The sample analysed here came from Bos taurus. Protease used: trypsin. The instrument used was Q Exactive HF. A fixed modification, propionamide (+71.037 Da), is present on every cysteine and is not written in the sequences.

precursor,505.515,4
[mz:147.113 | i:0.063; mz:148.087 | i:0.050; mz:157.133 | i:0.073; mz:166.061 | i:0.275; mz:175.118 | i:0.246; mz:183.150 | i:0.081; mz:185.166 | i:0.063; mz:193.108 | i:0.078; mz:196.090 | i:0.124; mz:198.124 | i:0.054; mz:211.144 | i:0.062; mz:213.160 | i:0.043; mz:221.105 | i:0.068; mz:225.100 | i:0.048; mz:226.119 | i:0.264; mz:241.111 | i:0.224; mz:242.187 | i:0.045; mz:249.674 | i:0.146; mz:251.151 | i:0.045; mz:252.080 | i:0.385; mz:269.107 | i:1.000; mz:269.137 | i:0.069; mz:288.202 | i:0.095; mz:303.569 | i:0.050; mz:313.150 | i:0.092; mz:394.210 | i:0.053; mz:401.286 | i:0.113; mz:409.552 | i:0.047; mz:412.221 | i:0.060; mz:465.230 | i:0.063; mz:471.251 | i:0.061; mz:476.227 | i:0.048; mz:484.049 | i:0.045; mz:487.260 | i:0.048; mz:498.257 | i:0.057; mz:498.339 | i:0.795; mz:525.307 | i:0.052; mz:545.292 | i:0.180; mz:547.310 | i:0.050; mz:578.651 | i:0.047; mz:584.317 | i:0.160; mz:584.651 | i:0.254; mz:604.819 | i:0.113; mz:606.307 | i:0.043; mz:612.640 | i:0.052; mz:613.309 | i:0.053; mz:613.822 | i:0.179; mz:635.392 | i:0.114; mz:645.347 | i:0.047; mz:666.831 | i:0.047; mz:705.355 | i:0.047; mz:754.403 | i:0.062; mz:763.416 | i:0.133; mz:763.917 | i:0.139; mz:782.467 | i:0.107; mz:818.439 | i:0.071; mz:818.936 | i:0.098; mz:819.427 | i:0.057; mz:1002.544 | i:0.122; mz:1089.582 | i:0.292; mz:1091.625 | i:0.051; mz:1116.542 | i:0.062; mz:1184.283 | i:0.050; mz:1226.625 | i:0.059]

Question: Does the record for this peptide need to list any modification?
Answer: No.

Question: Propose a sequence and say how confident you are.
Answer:
1. MHPQSVLHSGYFHPLLR (0.99)

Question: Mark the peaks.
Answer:
  175.118 y1
  183.150 int PL-CO
  185.166 int VL-CO
  198.124 int PQ-CO
  211.144 int PL
  213.160 int VL
  225.100 int HS
  226.119 int PQ
  241.111 a2
  249.674 y4^2+
  251.151 int LH
  269.107 b2
  288.202 y2
  313.150 int PQS
  401.286 y3
  409.552 y10^3+
  412.221 int PQSV
  498.339 y4
  545.292 y9^2+
  584.317 y15^3+
  584.651 y15^3+ isotope
  604.819 y10-H2O^2+
  613.822 y10^2+
  635.392 y5
  754.403 y13-H2O^2+
  763.416 y13^2+
  763.917 y13^2+ isotope
  782.467 y6
  818.439 y14-H2O^2+
  818.936 y14-NH3^2+
  1002.544 y8
  1089.582 y9

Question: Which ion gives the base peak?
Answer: m/z 269.107, ion b2, the first 2 residues (MH), charge 1+.

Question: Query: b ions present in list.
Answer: b2.